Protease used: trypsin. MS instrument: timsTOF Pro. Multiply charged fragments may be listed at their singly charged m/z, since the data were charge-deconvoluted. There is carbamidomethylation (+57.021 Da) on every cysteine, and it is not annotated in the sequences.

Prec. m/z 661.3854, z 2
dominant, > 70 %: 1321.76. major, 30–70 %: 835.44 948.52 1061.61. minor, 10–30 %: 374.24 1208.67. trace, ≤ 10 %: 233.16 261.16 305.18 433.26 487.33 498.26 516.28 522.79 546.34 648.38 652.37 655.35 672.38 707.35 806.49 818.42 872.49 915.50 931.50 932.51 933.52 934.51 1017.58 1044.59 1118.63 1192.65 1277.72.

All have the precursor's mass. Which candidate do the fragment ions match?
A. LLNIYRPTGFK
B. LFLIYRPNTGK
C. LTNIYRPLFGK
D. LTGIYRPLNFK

Option B.

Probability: 99%
Ion assignments: {"a2": 233.16, "b2": 261.16, "y3": 305.18, "b3": 374.24, "int IYR": 433.26, "b4": 487.33, "y5-H2O": 498.26, "y5": 516.28, "y9-NH3 2+": 522.79, "int LIYR": 546.34, "precursor-H2O 2+": 652.37, "y6-NH3": 655.35, "y6": 672.38, "b6": 806.49, "y7-NH3": 818.42, "y7": 835.44, "y8-NH3": 931.50, "y8": 948.52, "b8": 1017.58, "y9-NH3": 1044.59, "y9": 1061.61, "b9": 1118.63, "y10": 1208.67, "precursor": 1321.76}